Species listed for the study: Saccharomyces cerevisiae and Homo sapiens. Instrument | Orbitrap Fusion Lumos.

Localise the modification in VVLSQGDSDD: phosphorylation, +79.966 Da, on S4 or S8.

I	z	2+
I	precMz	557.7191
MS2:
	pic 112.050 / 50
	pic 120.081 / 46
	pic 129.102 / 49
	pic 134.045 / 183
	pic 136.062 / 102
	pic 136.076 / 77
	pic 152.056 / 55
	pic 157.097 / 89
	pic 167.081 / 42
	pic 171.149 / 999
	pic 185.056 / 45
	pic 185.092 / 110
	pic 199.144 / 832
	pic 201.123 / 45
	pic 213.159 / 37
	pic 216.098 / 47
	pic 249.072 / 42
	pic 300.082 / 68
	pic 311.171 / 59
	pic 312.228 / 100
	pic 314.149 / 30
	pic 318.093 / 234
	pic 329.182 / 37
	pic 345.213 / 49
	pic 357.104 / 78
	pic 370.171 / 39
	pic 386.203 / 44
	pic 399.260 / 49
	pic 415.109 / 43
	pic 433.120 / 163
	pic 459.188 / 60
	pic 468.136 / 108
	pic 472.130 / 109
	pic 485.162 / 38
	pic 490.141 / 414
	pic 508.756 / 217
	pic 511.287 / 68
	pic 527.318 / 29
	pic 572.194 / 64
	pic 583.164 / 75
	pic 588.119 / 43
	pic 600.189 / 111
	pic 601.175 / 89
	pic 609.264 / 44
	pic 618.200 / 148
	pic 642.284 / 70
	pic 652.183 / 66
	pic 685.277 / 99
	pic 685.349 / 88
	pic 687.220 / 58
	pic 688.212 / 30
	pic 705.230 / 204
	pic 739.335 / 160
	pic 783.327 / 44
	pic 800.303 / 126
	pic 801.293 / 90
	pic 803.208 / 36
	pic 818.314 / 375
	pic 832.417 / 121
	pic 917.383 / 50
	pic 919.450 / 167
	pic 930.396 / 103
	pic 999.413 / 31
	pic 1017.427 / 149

Site assignment: S8 (VVLSQGDS(ph)DD). With the modification on S8 there is a fit to b4 at 399.260, b5 at 527.318 and y5 at 588.119; with it on S4 there is not.

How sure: firm, 99%
Interpreted peaks:
* 134.045 = y1
* 171.149 = a2
* 199.144 = b2
* 201.123 = internal LS
* 213.159 = internal VL
* 216.098 = internal SQ
* 249.072 = y2
* 311.171 = internal LSQ-H2O
* 312.228 = b3
* 318.093 = y3-H3PO4
* 329.182 = internal LSQ
* 386.203 = internal LSQG
* 399.260 = b4
* 433.120 = y4-H3PO4
* 490.141 = y5-H3PO4
* 527.318 = b5
* 588.119 = y5
* 618.200 = y6-H3PO4
* 705.230 = y7-H3PO4
* 803.208 = y7
* 818.314 = y8-H3PO4
* 917.383 = y9-H3PO4